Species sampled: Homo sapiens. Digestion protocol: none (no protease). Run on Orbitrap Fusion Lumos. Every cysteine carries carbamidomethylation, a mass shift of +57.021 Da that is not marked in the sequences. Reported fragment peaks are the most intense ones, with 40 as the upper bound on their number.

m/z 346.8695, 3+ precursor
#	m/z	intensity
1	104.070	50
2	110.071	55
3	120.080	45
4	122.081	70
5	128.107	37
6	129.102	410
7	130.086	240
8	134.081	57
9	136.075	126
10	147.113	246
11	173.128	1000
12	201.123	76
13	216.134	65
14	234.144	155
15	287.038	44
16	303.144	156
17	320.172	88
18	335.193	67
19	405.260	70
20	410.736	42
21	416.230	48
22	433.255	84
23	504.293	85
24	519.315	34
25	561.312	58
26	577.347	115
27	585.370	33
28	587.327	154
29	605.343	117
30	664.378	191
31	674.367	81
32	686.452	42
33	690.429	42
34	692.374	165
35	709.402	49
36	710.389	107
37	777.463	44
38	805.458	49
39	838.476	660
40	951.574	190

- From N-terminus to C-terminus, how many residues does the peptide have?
  The peptide has 9 residues.

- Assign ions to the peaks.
  y1 (147.113) | y2 (234.144) | y3 (335.193) | y5 (519.315) | y7 (838.476) | y8 (951.574) | b2 (201.123) | b7 (805.458) | y1-H2O (129.102) | y1-NH3 (130.086) | y2-H2O (216.134) | y7-H2O++ (410.736) | a2 (173.128) | a7 (777.463) | internal YR (320.172) | internal LYR (433.255) | internal YRIA (504.293) | immonium Y (136.075)

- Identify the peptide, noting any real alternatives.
  1) SLYRIATSK [0.95]